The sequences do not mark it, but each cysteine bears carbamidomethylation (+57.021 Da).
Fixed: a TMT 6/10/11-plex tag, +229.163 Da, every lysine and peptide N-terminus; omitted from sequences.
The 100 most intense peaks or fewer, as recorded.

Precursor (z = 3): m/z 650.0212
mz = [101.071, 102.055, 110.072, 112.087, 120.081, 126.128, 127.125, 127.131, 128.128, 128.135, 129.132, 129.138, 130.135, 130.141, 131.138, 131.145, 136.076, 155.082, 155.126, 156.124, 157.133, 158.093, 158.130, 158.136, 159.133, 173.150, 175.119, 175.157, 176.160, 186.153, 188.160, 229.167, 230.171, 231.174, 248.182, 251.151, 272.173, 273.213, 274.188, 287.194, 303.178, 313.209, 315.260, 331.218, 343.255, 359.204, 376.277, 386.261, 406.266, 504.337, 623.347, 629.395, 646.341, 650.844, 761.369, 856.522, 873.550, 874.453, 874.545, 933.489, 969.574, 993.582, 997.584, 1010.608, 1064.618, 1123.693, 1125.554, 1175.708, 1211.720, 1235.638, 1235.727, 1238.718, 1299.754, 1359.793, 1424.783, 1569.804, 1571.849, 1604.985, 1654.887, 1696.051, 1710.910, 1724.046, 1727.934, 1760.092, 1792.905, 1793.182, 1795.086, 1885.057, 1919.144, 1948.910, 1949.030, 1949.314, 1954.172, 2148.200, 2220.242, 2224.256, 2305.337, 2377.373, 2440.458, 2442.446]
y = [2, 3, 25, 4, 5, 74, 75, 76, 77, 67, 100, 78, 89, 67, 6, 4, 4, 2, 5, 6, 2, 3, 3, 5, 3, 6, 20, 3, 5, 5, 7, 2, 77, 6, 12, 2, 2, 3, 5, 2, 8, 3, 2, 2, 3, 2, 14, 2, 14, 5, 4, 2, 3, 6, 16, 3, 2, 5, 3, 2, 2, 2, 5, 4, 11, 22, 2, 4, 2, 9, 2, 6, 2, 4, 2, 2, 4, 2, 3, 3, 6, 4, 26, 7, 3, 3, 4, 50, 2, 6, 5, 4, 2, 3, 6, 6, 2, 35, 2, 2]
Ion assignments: y1 +R (175.119) | y5 (873.550) | y6 +H (1010.608) | y7 +L (1123.693) | y8 +D (1238.718) | y10 +AD (1424.783) | y11 +F (1571.849) | y1-NH3 (158.093) | y3-NH3 (629.395) | y5-NH3 (856.522) | y6-NH3 (993.582) | b4-CH4SO (646.341) | b5-CH4SO (761.369) | b6-CH4SO (874.453) | b8-CH4SO (1125.554) | immonium H (110.072) | immonium R-NH3 (112.087) | immonium F (120.081) | whole tag (230.171) | reporter (126.128) | reporter (127.125) | reporter (127.131) | reporter (128.128) | reporter (128.135) | reporter (129.132) | reporter (129.138) | reporter (130.135) | reporter (130.141) | reporter (131.138) | reporter (131.145) | whole tag M+1 (231.174)
Putative peptide: M(ox)FADDLHNLNKR
Certainty: 99%
Next best: none close
Modifications: oxidation on M1 | Chemical formula: C79[13C]8H140N22[15N]2O24S | Matched intensity: 70% | Backbone bonds with an ion: 7 of 11 | Protein: Large ribosomal subunit protein mL51 (MRPL51, Q4U2R6) | Protein positions: 102-113 | Species: Homo sapiens | Order not fixed by the main ion series: A3-D4, N8-K11

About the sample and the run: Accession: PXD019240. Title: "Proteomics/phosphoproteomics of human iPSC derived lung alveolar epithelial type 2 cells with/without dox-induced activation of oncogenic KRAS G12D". The sample was sourced from Homo sapiens. Proteolysis was carried out with trypsin. The mass spectrometer used for acquisition was Q Exactive HF-X. Charge deconvolution was applied to those fragments whose charge was readable.